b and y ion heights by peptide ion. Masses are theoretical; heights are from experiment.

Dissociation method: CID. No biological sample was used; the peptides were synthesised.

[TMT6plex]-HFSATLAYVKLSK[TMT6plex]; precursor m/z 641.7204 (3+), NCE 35
1) moz=376.276 | height=16.2 | ion=y1
2) moz=402.281 | height=1.5 | ion=y5²⁺
3) moz=463.308 | height=41.2 | ion=y2
4) moz=576.392 | height=29.4 | ion=y3
5) moz=601.330 | height=4.4 | ion=b3
6) moz=610.337 | height=100.0 | ion=b9²⁺
7) moz=626.397 | height=7.4 | ion=y9²⁺
8) moz=661.916 | height=27.9 | ion=y10²⁺
9) moz=672.367 | height=1.5 | ion=b4
10) moz=674.385 | height=76.5 | ion=b10²⁺
11) moz=704.487 | height=38.2 | ion=y4
12) moz=705.432 | height=17.7 | ion=y11²⁺
13) moz=730.927 | height=36.8 | ion=b11²⁺
14) moz=773.414 | height=2.9 | ion=b5
15) moz=774.443 | height=14.7 | ion=b12²⁺
16) moz=778.966 | height=1.5 | ion=y12²⁺
17) moz=803.555 | height=2.9 | ion=y5
18) moz=886.498 | height=23.5 | ion=b6
19) moz=1219.667 | height=2.9 | ion=b9

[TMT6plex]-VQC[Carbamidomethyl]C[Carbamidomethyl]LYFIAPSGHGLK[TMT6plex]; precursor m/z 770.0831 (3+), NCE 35
1) moz=329.239 | height=2.0 | ion=b1
2) moz=342.224 | height=9.0 | ion=y4²⁺
3) moz=370.734 | height=5.0 | ion=y5²⁺
4) moz=376.276 | height=25.0 | ion=y1
5) moz=414.250 | height=5.0 | ion=y6²⁺
6) moz=457.297 | height=4.0 | ion=b2
7) moz=462.777 | height=52.0 | ion=y7²⁺
8) moz=489.360 | height=15.0 | ion=y2
9) moz=498.295 | height=26.0 | ion=y8²⁺
10) moz=546.381 | height=40.0 | ion=y3
11) moz=554.837 | height=6.0 | ion=y9²⁺
12) moz=628.372 | height=11.0 | ion=y10²⁺
13) moz=683.440 | height=15.0 | ion=y4
14) moz=709.903 | height=8.0 | ion=y11²⁺
15) moz=740.462 | height=17.0 | ion=y5
16) moz=777.359 | height=7.0 | ion=b4
17) moz=827.494 | height=12.0 | ion=y6
18) moz=846.461 | height=3.0 | ion=y13²⁺
19) moz=881.934 | height=8.0 | ion=b13²⁺
20) moz=890.443 | height=39.0 | ion=b5
21) moz=910.445 | height=10.0 | ion=b14²⁺
22) moz=924.546 | height=100.0 | ion=y7
23) moz=926.476 | height=46.0 | ion=y14²⁺
24) moz=966.987 | height=5.0 | ion=b15²⁺
25) moz=990.505 | height=4.0 | ion=y15²⁺
26) moz=995.584 | height=30.0 | ion=y8
27) moz=1053.506 | height=38.0 | ion=b6
28) moz=1108.668 | height=8.0 | ion=y9
29) moz=1200.574 | height=25.0 | ion=b7
30) moz=1255.736 | height=3.0 | ion=y10
31) moz=1313.658 | height=13.0 | ion=b8
32) moz=1384.695 | height=31.0 | ion=b9
33) moz=1625.802 | height=1.0 | ion=b12

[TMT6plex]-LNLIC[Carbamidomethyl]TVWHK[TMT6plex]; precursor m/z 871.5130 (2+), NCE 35
1) moz=343.254 | height=19.0 | ion=b1
2) moz=376.276 | height=62.0 | ion=y1
3) moz=457.297 | height=46.0 | ion=b2
4) moz=513.335 | height=66.0 | ion=y2
5) moz=530.284 | height=1.0 | ion=y6²⁺
6) moz=570.381 | height=66.0 | ion=b3
7) moz=683.465 | height=69.0 | ion=b4
8) moz=699.414 | height=100.0 | ion=y3
9) moz=700.390 | height=39.0 | ion=y9²⁺
10) moz=798.482 | height=26.0 | ion=y4
11) moz=843.496 | height=28.0 | ion=b5
12) moz=899.530 | height=28.0 | ion=y5
13) moz=944.544 | height=35.0 | ion=b6
14) moz=1043.612 | height=69.0 | ion=b7
15) moz=1059.561 | height=92.0 | ion=y6
16) moz=1172.645 | height=48.0 | ion=y7
17) moz=1229.691 | height=44.0 | ion=b8
18) moz=1285.729 | height=14.0 | ion=y8
19) moz=1366.750 | height=27.0 | ion=b9
20) moz=1399.772 | height=34.0 | ion=y9

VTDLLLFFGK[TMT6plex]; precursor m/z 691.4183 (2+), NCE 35
1) moz=316.150 | height=2.0 | ion=b3
2) moz=376.276 | height=35.0 | ion=y1
3) moz=429.234 | height=5.0 | ion=b4
4) moz=433.297 | height=100.0 | ion=y2
5) moz=477.305 | height=2.0 | ion=y6²⁺
6) moz=533.847 | height=2.0 | ion=y7²⁺
7) moz=542.318 | height=19.0 | ion=b5
8) moz=580.366 | height=75.0 | ion=y3
9) moz=591.360 | height=2.0 | ion=y8²⁺
10) moz=641.884 | height=2.0 | ion=y9²⁺
11) moz=655.403 | height=46.0 | ion=b6
12) moz=727.434 | height=60.0 | ion=y4
13) moz=802.471 | height=48.0 | ion=b7
14) moz=840.518 | height=28.0 | ion=y5
15) moz=949.539 | height=58.0 | ion=b8
16) moz=953.602 | height=4.0 | ion=y6
17) moz=1006.561 | height=19.0 | ion=b9

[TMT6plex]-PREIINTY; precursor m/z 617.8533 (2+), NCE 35
1) moz=182.081 | height=3.0 | ion=y1
2) moz=283.129 | height=16.0 | ion=y2
3) moz=363.229 | height=10.0 | ion=b4²⁺
4) moz=397.172 | height=4.0 | ion=y3
5) moz=419.771 | height=16.0 | ion=b5²⁺
6) moz=454.745 | height=4.0 | ion=y7²⁺
7) moz=476.793 | height=100.0 | ion=b6²⁺
8) moz=483.324 | height=9.0 | ion=b2
9) moz=510.256 | height=5.0 | ion=y4
10) moz=527.316 | height=84.0 | ion=b7²⁺
11) moz=612.367 | height=5.0 | ion=b3
12) moz=725.451 | height=16.0 | ion=b4
13) moz=838.535 | height=45.0 | ion=b5
14) moz=908.484 | height=1.0 | ion=y7
15) moz=952.578 | height=41.0 | ion=b6
16) moz=1053.625 | height=7.0 | ion=b7

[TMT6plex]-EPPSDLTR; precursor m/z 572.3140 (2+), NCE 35
1) moz=175.119 | height=8.0 | ion=y1
2) moz=276.167 | height=1.0 | ion=y2
3) moz=359.213 | height=69.0 | ion=b1
4) moz=389.251 | height=70.0 | ion=y3
5) moz=393.211 | height=5.0 | ion=y7²⁺
6) moz=456.266 | height=3.0 | ion=b2
7) moz=504.278 | height=1.0 | ion=y4
8) moz=591.310 | height=2.0 | ion=y5
9) moz=640.350 | height=2.0 | ion=b4
10) moz=688.362 | height=4.0 | ion=y6
11) moz=755.377 | height=79.0 | ion=b5
12) moz=785.415 | height=100.0 | ion=y7
13) moz=868.461 | height=10.0 | ion=b6
14) moz=969.509 | height=13.0 | ion=b7

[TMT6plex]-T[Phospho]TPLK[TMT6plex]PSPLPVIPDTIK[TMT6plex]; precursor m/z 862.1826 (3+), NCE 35
1) moz=376.276 | height=9.0 | ion=y1
2) moz=401.747 | height=1.0 | ion=y5²⁺
3) moz=411.184 | height=8.0 | ion=b1
4) moz=458.289 | height=2.0 | ion=y6²⁺
5) moz=489.360 | height=3.0 | ion=y2
6) moz=512.232 | height=3.0 | ion=b2
7) moz=540.317 | height=22.0 | ion=b5²⁺
8) moz=556.350 | height=3.0 | ion=y8²⁺
9) moz=590.407 | height=30.0 | ion=y3
10) moz=632.359 | height=6.0 | ion=b7²⁺
11) moz=661.418 | height=2.0 | ion=y10²⁺
12) moz=680.886 | height=3.0 | ion=b8²⁺
13) moz=705.434 | height=5.0 | ion=y4
14) moz=722.369 | height=3.0 | ion=b4
15) moz=737.428 | height=66.0 | ion=b9²⁺
16) moz=753.461 | height=6.0 | ion=y12²⁺
17) moz=785.954 | height=5.0 | ion=b10²⁺
18) moz=802.487 | height=100.0 | ion=y5
19) moz=835.488 | height=95.0 | ion=b11²⁺
20) moz=892.030 | height=58.0 | ion=b12²⁺
21) moz=915.571 | height=14.0 | ion=y6
22) moz=932.090 | height=7.0 | ion=y13²⁺
23) moz=940.557 | height=1.0 | ion=b13²⁺
24) moz=988.632 | height=2.0 | ion=y14²⁺
25) moz=998.070 | height=13.0 | ion=b14²⁺
26) moz=1014.640 | height=3.0 | ion=y7
27) moz=1037.158 | height=37.0 | ion=y15²⁺
28) moz=1079.627 | height=8.0 | ion=b5
29) moz=1087.682 | height=41.0 | ion=y16²⁺
30) moz=1111.692 | height=51.0 | ion=y8
31) moz=1224.776 | height=1.0 | ion=y9
32) moz=1321.829 | height=11.0 | ion=y10
33) moz=1473.848 | height=3.0 | ion=b9
34) moz=1505.914 | height=12.0 | ion=y12

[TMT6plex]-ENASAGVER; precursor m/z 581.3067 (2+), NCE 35
1) moz=175.119 | height=32.0 | ion=y1
2) moz=230.629 | height=26.0 | ion=y4²⁺
3) moz=304.162 | height=4.0 | ion=y2
4) moz=345.182 | height=1.0 | ion=y7²⁺
5) moz=359.213 | height=33.0 | ion=b1
6) moz=402.204 | height=1.0 | ion=y8²⁺
7) moz=403.230 | height=4.0 | ion=y3
8) moz=460.251 | height=12.0 | ion=y4
9) moz=473.256 | height=29.0 | ion=b2
10) moz=531.289 | height=18.0 | ion=y5
11) moz=544.293 | height=28.0 | ion=b3
12) moz=618.321 | height=23.0 | ion=y6
13) moz=631.325 | height=30.0 | ion=b4
14) moz=689.358 | height=26.0 | ion=y7
15) moz=702.362 | height=31.0 | ion=b5
16) moz=759.383 | height=84.0 | ion=b6
17) moz=803.401 | height=63.0 | ion=y8
18) moz=858.452 | height=75.0 | ion=b7
19) moz=987.494 | height=100.0 | ion=b8

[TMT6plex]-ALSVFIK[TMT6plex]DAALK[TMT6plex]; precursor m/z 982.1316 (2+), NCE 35
1) moz=301.207 | height=6.0 | ion=b1
2) moz=376.276 | height=22.0 | ion=y1
3) moz=414.291 | height=11.0 | ion=b2
4) moz=489.360 | height=17.0 | ion=y2
5) moz=501.323 | height=15.0 | ion=b3
6) moz=552.363 | height=3.0 | ion=y6²⁺
7) moz=560.397 | height=11.0 | ion=y3
8) moz=600.392 | height=16.0 | ion=b4
9) moz=608.905 | height=3.0 | ion=y7²⁺
10) moz=609.405 | height=3.0 | ion=b7²⁺
11) moz=631.434 | height=82.0 | ion=y4
12) moz=666.918 | height=32.0 | ion=b8²⁺
13) moz=682.439 | height=11.0 | ion=y8²⁺
14) moz=702.437 | height=8.0 | ion=b9²⁺
15) moz=731.974 | height=6.0 | ion=y9²⁺
16) moz=737.955 | height=19.0 | ion=b10²⁺
17) moz=746.461 | height=23.0 | ion=y5
18) moz=747.460 | height=31.0 | ion=b5
19) moz=775.490 | height=10.0 | ion=y10²⁺
20) moz=794.497 | height=17.0 | ion=b11²⁺
21) moz=832.032 | height=16.0 | ion=y11²⁺
22) moz=860.544 | height=16.0 | ion=b6
23) moz=1103.719 | height=28.0 | ion=y6
24) moz=1216.803 | height=18.0 | ion=y7
25) moz=1217.802 | height=28.0 | ion=b7
26) moz=1332.829 | height=100.0 | ion=b8
27) moz=1363.871 | height=38.0 | ion=y8
28) moz=1403.866 | height=13.0 | ion=b9
29) moz=1462.940 | height=9.0 | ion=y9
30) moz=1474.903 | height=23.0 | ion=b10
31) moz=1549.972 | height=17.0 | ion=y10
32) moz=1587.987 | height=27.0 | ion=b11
33) moz=1663.056 | height=8.0 | ion=y11